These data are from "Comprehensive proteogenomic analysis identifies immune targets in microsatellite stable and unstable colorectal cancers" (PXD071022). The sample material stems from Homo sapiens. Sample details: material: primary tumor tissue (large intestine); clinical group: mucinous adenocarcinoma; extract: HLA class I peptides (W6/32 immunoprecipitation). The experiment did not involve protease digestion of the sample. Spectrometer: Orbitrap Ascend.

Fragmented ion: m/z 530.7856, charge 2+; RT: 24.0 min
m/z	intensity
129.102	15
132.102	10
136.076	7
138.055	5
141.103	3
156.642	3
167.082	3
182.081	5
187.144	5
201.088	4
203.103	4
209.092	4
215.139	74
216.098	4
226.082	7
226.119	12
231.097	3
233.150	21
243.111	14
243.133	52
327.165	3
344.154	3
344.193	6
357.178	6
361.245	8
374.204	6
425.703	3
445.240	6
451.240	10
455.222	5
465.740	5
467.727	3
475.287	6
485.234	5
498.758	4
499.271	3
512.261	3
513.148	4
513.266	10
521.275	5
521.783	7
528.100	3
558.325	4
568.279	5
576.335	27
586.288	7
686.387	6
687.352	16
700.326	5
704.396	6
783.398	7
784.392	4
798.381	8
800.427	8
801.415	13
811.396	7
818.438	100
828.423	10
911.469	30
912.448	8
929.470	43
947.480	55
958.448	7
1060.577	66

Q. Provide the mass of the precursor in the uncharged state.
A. Take the m/z, subtract 1.00728, multiply what remains by 2, and you get 1059.557 Da.

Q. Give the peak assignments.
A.
132.10 y1 +I
233.15 y2 +T
361.25 y3 +K
475.29 y4 +N
576.34 y5 +T
704.40 y6 +Q
818.44 y7 +N
947.48 y8 +E
243.13 b2 +IE
357.18 b3 +N
485.23 b4 +Q
586.29 b5 +T
700.33 b6 +N
828.42 b7 +K
929.47 b8 +T
558.33 y5-H2O
686.39 y6-H2O
800.43 y7-H2O
801.42 y7-NH3
568.28 b5-H2O
811.40 b7-NH3
912.45 b8-NH3
215.14 a2
521.78 prec-H2O^2
216.10 internal TN
243.11 internal NQ
344.19 internal TNK
445.24 internal TNKT

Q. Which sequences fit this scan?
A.
- IENQTNKTI | 0.99